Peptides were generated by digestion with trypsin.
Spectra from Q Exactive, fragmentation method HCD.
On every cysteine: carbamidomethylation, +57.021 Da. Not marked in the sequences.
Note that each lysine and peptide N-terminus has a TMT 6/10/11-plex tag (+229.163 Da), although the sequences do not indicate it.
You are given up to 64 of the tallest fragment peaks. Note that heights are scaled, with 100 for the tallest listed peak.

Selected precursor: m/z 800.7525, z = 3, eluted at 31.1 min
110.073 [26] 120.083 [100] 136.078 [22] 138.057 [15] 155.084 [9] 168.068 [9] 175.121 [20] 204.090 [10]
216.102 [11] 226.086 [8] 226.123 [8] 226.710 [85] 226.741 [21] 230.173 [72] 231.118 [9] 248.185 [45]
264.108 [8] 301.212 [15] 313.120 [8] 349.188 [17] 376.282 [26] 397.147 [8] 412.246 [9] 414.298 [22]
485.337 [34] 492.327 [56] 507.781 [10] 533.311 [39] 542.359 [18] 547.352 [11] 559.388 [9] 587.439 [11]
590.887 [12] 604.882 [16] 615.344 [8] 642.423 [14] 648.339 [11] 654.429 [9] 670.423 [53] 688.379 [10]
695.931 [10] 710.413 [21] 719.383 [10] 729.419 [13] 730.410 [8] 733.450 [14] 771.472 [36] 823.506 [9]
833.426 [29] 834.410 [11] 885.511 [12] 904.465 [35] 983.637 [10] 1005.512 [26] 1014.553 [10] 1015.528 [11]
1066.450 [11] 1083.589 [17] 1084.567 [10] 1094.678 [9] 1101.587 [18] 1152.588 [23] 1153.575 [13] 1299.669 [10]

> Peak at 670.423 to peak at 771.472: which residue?
The step is 101.049; threonine (T) has residue mass 101.048 and matches it.

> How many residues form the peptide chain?
It contains 21 residues.

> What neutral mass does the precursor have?
Neutral mass = 3 × (m/z − 1.00728) = 2399.236 Da.

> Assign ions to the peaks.
| m/z | ion |
|---|---|
| 120.083 | imm(F) |
| 175.121 | y1 |
| 216.102 | int. TN |
| 230.173 | whole tag |
| 301.212 | b1 |
| 349.188 | y3 |
| 414.298 | b2 |
| 485.337 | b3 |
| 533.311 | y5 |
| 542.359 | b4 |
| 642.423 | a5 |
| 648.339 | y6 |
| 670.423 | b5 |
| 719.383 | y7 |
| 771.472 | b6 |
| 833.426 | y8 |
| 885.511 | b7 |
| 904.465 | y9 |
| 1005.512 | y10 |
| 1014.553 | b8 |
| 1083.589 | b9-18 |
| 1084.567 | b9-17 |
| 1101.587 | b9 |
| 1152.588 | y11 |
| 1153.575 | y11 iso1 |
| 1299.669 | y12 |

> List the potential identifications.
- ALAGQTNESFFTANADALSSR - 99%